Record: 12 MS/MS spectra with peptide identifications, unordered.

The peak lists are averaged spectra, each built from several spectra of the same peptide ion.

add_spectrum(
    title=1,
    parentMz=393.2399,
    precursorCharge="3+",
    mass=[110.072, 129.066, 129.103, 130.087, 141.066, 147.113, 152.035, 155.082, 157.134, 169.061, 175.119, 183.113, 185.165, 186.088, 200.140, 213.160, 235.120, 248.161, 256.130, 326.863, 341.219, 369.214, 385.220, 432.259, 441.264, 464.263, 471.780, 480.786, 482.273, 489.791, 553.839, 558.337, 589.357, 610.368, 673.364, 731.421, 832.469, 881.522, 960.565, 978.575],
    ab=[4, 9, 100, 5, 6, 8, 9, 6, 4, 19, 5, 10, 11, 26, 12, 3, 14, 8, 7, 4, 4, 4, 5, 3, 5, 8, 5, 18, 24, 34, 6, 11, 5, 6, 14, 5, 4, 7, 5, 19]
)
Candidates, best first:
- AKPGTIKPHTK, probability 99%
Calculated monoisotopic mass: 1176.6979 Da
What each peak is: 147.11 y1 | 248.16 y2 | 385.22 y3 | 482.27 y4 | 610.37 y5 | 881.52 y8 | 441.26 y8++ | 978.58 y9 | 489.79 y9++ | 326.86 y9+++ | 553.84 y10++ | 200.14 b2 | 129.10 y1-H2O | 130.09 y1-NH3 | 464.26 y4-H2O | 432.26 y8-H2O++ | 960.57 y9-H2O | 480.79 y9-H2O++ | 183.11 b2-NH3 | 589.36 precursor++ | 155.08 internal PG | 235.12 internal PH | 256.13 internal PGT | 369.21 internal PGTI | 110.07 immonium H

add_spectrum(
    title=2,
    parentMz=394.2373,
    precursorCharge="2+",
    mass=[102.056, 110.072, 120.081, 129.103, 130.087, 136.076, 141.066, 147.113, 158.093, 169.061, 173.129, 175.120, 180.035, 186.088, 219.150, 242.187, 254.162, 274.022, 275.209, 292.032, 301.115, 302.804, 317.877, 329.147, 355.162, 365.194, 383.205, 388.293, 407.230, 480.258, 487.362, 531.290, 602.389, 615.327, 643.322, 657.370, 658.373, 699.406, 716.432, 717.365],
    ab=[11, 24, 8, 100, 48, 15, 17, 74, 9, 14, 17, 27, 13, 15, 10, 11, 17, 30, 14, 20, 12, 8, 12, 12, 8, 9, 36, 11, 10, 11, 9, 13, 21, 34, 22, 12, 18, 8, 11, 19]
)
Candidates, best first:
- ANDVLKK, probability 99%
Calculated monoisotopic mass: 786.4600 Da
Protein match: Phosphoribosylaminoimidazole-succinocarboxamide synthase (purC, P0A7D7)
Protein positions: 158-164
Protein's organism: Escherichia coli
What each peak is: 147.11 y1 | 275.21 y2 | 388.29 y3 | 487.36 y4 | 602.39 y5 | 716.43 y6 | 186.09 b2 | 301.12 b3 | 129.10 y1-H2O | 130.09 y1-NH3 | 699.41 y6-NH3 | 169.06 b2-NH3 | 158.09 a2 | 329.15 internal NDV

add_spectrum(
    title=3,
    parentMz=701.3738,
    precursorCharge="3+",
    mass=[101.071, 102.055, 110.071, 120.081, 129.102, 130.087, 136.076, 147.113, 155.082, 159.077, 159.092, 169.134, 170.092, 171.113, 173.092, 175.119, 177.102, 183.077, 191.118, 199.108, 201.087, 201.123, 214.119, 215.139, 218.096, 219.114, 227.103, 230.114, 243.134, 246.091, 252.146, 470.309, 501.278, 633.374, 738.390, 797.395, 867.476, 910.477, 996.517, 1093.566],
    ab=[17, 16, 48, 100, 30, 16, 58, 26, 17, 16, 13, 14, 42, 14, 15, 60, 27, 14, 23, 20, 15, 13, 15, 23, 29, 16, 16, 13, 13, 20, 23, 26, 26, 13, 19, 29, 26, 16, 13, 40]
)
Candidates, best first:
- AFLAEHQIVPESFYPVVR, probability 99%
Calculated monoisotopic mass: 2101.0997 Da
Protein match: Uncharacterized ABC transporter permease YbbP (ybbP, P77504)
Protein positions: 507-524
Protein's organism: Escherichia coli
What each peak is: 175.12 y1 | 470.31 y4 | 633.37 y5 | 867.48 y7 | 996.52 y8 | 1093.57 y9 | 219.11 b2 | 797.40 b7 | 910.48 b8 | 191.12 a2 | 173.09 internal AE-CO | 183.08 internal AE-H2O | 199.11 internal PE-CO | 201.09 internal AE | 227.10 internal PE | 101.07 immonium Q | 102.06 immonium E | 110.07 immonium H | 120.08 immonium F | 136.08 immonium Y

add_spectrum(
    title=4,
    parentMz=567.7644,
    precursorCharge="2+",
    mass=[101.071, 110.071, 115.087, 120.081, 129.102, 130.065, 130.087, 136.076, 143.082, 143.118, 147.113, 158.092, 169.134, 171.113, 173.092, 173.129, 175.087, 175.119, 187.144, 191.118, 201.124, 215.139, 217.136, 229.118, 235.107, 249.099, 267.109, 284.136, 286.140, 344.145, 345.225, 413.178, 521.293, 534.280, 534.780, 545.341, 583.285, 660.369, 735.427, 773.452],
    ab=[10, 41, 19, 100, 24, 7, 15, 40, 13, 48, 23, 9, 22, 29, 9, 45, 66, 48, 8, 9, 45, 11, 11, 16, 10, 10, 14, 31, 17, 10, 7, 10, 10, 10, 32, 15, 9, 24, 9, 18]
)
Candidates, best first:
- AAFDFAVEHQ, probability 90%
Calculated monoisotopic mass: 1133.5142 Da
Protein match: ATP synthase subunit delta (atpH, P0ABA4)
Protein positions: 14-23
Protein's organism: Escherichia coli
What each peak is: 284.14 y2 | 413.18 y3 | 583.29 y5 | 143.08 b2 | 267.11 y2-NH3 | 115.09 a2 | 101.07 immonium Q | 110.07 immonium H | 120.08 immonium F

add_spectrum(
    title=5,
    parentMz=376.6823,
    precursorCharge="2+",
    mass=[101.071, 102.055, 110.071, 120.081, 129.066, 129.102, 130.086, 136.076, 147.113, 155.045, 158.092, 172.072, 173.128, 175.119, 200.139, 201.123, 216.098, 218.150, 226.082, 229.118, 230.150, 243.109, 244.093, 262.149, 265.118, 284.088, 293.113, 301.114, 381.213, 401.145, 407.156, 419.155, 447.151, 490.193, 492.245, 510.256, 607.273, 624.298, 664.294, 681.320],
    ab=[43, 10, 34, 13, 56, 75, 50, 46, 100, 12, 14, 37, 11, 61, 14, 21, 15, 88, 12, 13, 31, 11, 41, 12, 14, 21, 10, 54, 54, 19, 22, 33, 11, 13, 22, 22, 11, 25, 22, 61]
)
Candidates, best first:
- AGNEYAK, probability 99%
Calculated monoisotopic mass: 751.3501 Da
Protein match: Aconitate hydratase B (acnB, P36683)
Protein positions: 138-144
Protein's organism: Escherichia coli
What each peak is: 147.11 y1 | 218.15 y2 | 381.21 y3 | 510.26 y4 | 624.30 y5 | 681.32 y6 | 129.07 b2 | 243.11 b3 | 129.10 y1-H2O | 130.09 y1-NH3 | 200.14 y2-H2O | 201.12 y2-NH3 | 492.25 y4-H2O | 607.27 y5-NH3 | 664.29 y6-NH3 | 226.08 b3-NH3 | 101.07 a2 | 172.07 internal GN | 216.10 internal NE-CO | 244.09 internal NE | 265.12 internal EY-CO | 293.11 internal EY | 301.11 internal GNE | 407.16 internal NEY | 102.06 immonium E | 136.08 immonium Y

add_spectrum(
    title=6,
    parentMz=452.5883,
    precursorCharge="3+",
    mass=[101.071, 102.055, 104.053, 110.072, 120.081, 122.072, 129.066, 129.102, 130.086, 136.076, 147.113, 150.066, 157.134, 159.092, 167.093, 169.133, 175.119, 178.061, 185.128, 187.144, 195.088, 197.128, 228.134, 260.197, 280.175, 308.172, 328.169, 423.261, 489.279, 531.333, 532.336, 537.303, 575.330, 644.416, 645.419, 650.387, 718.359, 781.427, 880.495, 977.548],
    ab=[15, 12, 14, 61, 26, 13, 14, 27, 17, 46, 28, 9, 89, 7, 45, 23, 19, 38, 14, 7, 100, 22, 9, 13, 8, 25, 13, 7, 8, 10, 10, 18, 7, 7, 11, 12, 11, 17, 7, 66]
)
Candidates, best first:
- ALGHPVMINYLK, probability 99%
Calculated monoisotopic mass: 1354.7431 Da
Protein match: Glycogen debranching enzyme (glgX, P15067)
Protein positions: 178-189
Protein's organism: Escherichia coli
What each peak is: 147.11 y1 | 260.20 y2 | 423.26 y3 | 537.30 y4 | 650.39 y5 | 781.43 y6 | 880.50 y7 | 977.55 y8 | 489.28 y8++ | 185.13 b2 | 575.33 b6 | 129.10 y1-H2O | 130.09 y1-NH3 | 157.13 a2 | 167.09 internal GH-CO | 169.13 internal PV-CO | 195.09 internal GH | 197.13 internal PV | 228.13 internal IN | 308.17 internal LGH | 328.17 internal PVM | 718.36 internal PVMINY | 104.05 immonium M | 110.07 immonium H | 136.08 immonium Y

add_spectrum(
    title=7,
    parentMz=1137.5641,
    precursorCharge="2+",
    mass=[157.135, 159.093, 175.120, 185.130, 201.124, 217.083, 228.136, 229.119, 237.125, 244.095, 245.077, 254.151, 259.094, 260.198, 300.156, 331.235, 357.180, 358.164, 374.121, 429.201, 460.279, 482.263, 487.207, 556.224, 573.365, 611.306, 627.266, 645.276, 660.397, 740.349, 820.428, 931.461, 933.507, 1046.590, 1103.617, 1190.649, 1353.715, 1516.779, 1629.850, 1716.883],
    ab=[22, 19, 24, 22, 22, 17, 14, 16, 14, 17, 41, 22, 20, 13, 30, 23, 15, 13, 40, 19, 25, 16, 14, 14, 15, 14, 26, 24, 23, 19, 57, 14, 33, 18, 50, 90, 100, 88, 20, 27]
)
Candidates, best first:
- ALDEESLYYSGLIC(+57.02)SLEAIK, probability 99%
Calculated monoisotopic mass: 2273.1137 Da
Protein match: Putative aminohydrolase SsnA (ssnA, Q46812)
Protein positions: 97-116
Protein's organism: Escherichia coli
What each peak is: 260.20 y2 | 331.24 y3 | 460.28 y4 | 573.37 y5 | 660.40 y6 | 820.43 y7 | 933.51 y8 | 1046.59 y9 | 1103.62 y10 | 1190.65 y11 | 1353.72 y12 | 1516.78 y13 | 1629.85 y14 | 1716.88 y15 | 185.13 b2 | 300.16 b3 | 429.20 b4 | 645.28 b6 | 627.27 b6-H2O | 740.35 b7-H2O | 157.14 a2 | 201.12 internal SL | 217.08 internal ES | 229.12 internal LD | 245.08 internal DE | 259.09 internal EE | 358.16 internal LDE | 374.12 internal DEE | 487.21 internal LDEE

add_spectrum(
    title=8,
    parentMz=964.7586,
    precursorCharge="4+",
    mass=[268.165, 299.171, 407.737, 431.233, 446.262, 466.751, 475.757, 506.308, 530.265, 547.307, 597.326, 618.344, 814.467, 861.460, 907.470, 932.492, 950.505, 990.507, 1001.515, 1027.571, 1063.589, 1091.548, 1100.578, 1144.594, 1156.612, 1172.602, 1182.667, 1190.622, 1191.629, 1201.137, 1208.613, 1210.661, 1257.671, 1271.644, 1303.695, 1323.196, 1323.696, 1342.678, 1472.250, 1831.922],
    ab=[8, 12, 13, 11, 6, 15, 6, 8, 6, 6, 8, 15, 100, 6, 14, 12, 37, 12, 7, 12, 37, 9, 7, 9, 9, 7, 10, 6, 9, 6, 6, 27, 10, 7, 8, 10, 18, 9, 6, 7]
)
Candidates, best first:
- AIAHLGGSATAIFPAGGATGEHLVSLLADEN(+0.98)VPVATVEAK, probability 90%
Calculated monoisotopic mass: 3855.0054 Da
Protein match: ATP-dependent 6-phosphofructokinase isozyme 2 (pfkB, P06999)
Protein positions: 47-86
Protein's organism: Escherichia coli
What each peak is: 446.26 y4 | 547.31 y5 | 618.34 y6 | 814.47 y8 | 407.74 y8++ | 1323.70 y27++ | 506.31 b5 | 950.51 b11 | 475.76 b11++ | 1063.59 b12 | 1210.66 b13 | 861.46 b20++ | 1100.58 b24++ | 1472.25 b31++ | 431.23 b10-H2O++ | 932.49 b11-H2O | 466.75 b11-H2O++ | 1191.63 b26-H2O++ | 1182.67 a13 | 268.17 internal PVA | 597.33 internal PVATVE

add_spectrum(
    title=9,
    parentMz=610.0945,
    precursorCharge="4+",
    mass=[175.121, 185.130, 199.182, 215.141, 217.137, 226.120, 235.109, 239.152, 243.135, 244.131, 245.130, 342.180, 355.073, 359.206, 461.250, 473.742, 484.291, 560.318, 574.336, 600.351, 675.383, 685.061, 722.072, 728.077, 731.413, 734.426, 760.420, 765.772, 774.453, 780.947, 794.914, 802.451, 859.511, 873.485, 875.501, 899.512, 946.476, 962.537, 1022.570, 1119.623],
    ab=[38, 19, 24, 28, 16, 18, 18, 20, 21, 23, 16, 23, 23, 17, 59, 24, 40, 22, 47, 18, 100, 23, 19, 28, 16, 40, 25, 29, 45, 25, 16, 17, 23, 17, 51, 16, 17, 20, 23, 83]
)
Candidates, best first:
- AALEAGKHVVVDKPFTVTLSQAR, probability 99%
Calculated monoisotopic mass: 2436.3489 Da
Protein match: Uncharacterized oxidoreductase YdgJ (ydgJ, P77376)
Protein positions: 83-105
Protein's organism: Escherichia coli
What each peak is: 175.12 y1 | 461.25 y4 | 574.34 y5 | 675.38 y6 | 774.45 y7 | 875.50 y8 | 1022.57 y9 | 1119.62 y10 | 560.32 y10++ | 731.41 y13++ | 780.95 y14++ | 685.06 y19+++ | 728.08 y20+++ | 765.77 y21+++ | 760.42 b8-H2O | 873.49 b17-NH3++ | 185.13 internal AL | 215.14 internal TL | 217.14 internal PF-CO | 243.14 internal LE | 244.13 internal DK | 245.13 internal PF

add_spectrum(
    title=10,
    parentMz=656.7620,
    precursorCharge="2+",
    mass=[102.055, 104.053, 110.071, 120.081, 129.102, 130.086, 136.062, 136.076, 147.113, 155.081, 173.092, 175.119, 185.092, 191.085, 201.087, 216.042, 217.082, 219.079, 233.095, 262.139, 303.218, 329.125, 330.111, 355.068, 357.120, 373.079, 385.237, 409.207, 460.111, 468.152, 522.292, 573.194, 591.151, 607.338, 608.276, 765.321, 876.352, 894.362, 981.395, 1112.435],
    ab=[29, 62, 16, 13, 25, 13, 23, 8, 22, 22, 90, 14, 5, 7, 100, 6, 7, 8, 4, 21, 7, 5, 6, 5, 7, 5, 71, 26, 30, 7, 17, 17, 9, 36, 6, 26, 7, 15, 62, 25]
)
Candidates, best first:
- AEMSEY(+79.97)LFDK, probability 99%
Calculated monoisotopic mass: 1311.5094 Da
Protein match: Integration host factor subunit alpha (ihfA, P0A6X7)
Protein positions: 6-15
Protein's organism: Escherichia coli
What each peak is: 147.11 y1 | 262.14 y2 | 409.21 y3 | 522.29 y4 | 765.32 y5 | 894.36 y6 | 981.40 y7 | 1112.44 y8 | 201.09 b2 | 129.10 y1-H2O | 130.09 y1-NH3 | 876.35 y6-H2O | 173.09 a2 | 191.09 internal MS-CO | 217.08 internal SE | 219.08 internal MS | 329.13 internal Y(+79.97)L-CO | 355.07 internal EY(+79.97)-H2O | 357.12 internal Y(+79.97)L | 373.08 internal EY(+79.97) | 460.11 internal SEY(+79.97) | 573.19 internal SEY(+79.97)L | 591.15 internal MSEY(+79.97) | 102.06 immonium E | 104.05 immonium M | 120.08 immonium F | 136.08 immonium Y | 216.04 immonium Y(ph)

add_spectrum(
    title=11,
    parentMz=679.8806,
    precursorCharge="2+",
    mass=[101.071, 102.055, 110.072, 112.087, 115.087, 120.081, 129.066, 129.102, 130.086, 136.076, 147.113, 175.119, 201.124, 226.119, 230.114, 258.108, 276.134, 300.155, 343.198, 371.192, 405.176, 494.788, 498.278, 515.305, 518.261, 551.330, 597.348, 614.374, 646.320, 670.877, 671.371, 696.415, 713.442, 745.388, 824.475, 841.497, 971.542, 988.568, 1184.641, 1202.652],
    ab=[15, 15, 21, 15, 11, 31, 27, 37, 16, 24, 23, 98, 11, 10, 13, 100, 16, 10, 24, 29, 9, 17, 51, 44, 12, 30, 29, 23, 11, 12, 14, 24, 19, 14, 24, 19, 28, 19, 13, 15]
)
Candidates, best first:
- AGEIFQVVPSRR, probability 99%
Calculated monoisotopic mass: 1357.7466 Da
Protein match: Anthranilate synthase component 1 (trpE, P00895)
Protein positions: 258-269
Protein's organism: Escherichia coli
What each peak is: 175.12 y1 | 515.31 y4 | 614.37 y5 | 713.44 y6 | 841.50 y7 | 988.57 y8 | 494.79 y8++ | 551.33 y9++ | 129.07 b2 | 258.11 b3 | 371.19 b4 | 518.26 b5 | 646.32 b6 | 745.39 b7 | 1184.64 b11 | 498.28 y4-NH3 | 597.35 y5-NH3 | 696.42 y6-NH3 | 824.48 y7-NH3 | 971.54 y8-NH3 | 101.07 a2 | 230.11 a3 | 343.20 a4 | 670.88 precursor-H2O++ | 671.37 precursor-NH3++ | 276.13 internal FQ | 300.16 internal GEI | 102.06 immonium E | 112.09 immonium R-NH3 | 120.08 immonium F

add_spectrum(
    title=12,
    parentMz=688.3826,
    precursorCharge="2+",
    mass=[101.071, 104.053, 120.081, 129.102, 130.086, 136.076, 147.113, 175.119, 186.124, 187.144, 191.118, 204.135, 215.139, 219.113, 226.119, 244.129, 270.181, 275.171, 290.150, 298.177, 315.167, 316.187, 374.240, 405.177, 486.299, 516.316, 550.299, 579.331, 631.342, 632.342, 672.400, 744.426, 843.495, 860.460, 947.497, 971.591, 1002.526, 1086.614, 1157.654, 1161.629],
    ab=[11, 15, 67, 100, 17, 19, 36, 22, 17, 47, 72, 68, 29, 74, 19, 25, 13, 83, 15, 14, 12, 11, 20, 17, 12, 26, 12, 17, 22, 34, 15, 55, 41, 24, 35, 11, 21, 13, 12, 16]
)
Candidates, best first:
- AFADKVLDAAVAGK, probability 99%
Calculated monoisotopic mass: 1374.7507 Da
Protein match: Elongation factor Ts (tsf, P0A6P1)
Protein positions: 91-104
Protein's organism: Escherichia coli
What each peak is: 147.11 y1 | 204.14 y2 | 275.17 y3 | 374.24 y4 | 516.32 y6 | 631.34 y7 | 744.43 y8 | 843.50 y9 | 971.59 y10 | 486.30 y10++ | 1086.61 y11 | 1157.65 y12 | 579.33 y12++ | 219.11 b2 | 290.15 b3 | 405.18 b4 | 632.34 b6 | 860.46 b8 | 1002.53 b10 | 129.10 y1-H2O | 130.09 y1-NH3 | 186.12 y2-H2O | 191.12 a2 | 244.13 internal DK | 315.17 internal ADK | 120.08 immonium F

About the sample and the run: The sample material stems from Escherichia coli. How were the ions fragmented? By HCD.